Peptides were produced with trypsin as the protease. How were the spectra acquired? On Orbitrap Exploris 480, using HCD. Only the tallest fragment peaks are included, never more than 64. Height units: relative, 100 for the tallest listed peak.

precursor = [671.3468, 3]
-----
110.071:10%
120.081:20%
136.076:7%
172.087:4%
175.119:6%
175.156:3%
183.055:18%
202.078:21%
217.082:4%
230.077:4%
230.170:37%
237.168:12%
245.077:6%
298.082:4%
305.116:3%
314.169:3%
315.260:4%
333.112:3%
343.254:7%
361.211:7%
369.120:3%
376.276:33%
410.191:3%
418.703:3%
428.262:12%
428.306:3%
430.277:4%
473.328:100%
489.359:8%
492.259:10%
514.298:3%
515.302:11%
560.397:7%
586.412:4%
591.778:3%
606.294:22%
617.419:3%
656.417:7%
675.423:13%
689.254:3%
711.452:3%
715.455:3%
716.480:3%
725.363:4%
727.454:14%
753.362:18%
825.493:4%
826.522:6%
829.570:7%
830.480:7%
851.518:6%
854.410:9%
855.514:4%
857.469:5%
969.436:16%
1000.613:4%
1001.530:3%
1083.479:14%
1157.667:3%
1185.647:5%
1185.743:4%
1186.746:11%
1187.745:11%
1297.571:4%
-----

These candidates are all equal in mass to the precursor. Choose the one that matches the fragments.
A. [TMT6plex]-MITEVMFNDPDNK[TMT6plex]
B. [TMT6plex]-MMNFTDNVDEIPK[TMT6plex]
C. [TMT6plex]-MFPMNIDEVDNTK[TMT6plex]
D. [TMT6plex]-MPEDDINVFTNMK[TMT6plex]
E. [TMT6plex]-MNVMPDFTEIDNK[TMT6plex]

Which one? B, [TMT6plex]-MMNFTDNVDEIPK[TMT6plex].

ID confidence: confident
Peak labels: {"376.276": "y1+ +K[TMT6plex]", "473.328": "y2+ +P", "237.168": "y2++", "586.412": "y3+ +I", "715.455": "y4+ +E", "830.480": "y5+ +D", "361.211": "b1+ +[TMT6plex]-M", "606.294": "b3+ +MN", "753.362": "b4+ +F", "854.410": "b5+ +T", "969.436": "b6+ +D", "1083.479": "b7+ +N", "1297.571": "b9+ +VD", "725.363": "a4+", "217.082": "int TD", "230.077": "int DN", "245.077": "int DE", "120.081": "immonium F", "230.170": "cleaved tag"}